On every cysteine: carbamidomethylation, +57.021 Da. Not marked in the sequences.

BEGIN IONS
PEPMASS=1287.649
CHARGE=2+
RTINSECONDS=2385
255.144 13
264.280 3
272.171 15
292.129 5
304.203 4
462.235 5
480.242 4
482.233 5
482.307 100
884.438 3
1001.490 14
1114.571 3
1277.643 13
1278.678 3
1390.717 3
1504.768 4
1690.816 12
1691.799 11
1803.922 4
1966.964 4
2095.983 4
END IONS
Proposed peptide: TSKYQYLGENIYIGSYPDPIPR (99%)
PTMs: none | Elemental formula: C119H176N28O36 | Calculated monoisotopic mass: 2573.2802 Da | Cleavages seen: 11 of 21 | Order taken from the database: T1-Y4, G8-E9, G14-D18, P19-I20, P21-R22
Peak labels: y2-NH3 (255.144); y2 (272.171); b4-H2O (462.235); b4 (480.242); y4 (482.307); b7 (884.438); y9 (1001.490); y10 (1114.571); y11 (1277.643); y12 (1390.717); y13 (1504.768); y15 (1690.816); y16 (1803.922); y17 (1966.964)

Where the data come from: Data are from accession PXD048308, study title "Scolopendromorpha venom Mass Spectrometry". Whole venoms from individual scolopendromorph centipedes were digested with trypsin and analysed by LC-MS/MS to characterise venom protein composition. Each individual venom sample was injected in technical triplicate, with spiked E. coli protein standards for label-free quantification. About 5 ug whole venom digested with an all-in-one trypsin kit, spiked with digested E. coli standard proteins; nanoLC C18 60 min gradient, Q Exactive HF data-dependent top-20 HCD, positive mode. Sample details: organism: Hemiscolopendra marginata; material: whole venom; extract: tryptic digest with spiked E. coli protein standards. The protein sample was treated with trypsin for digestion. Spectra from Q Exactive HF.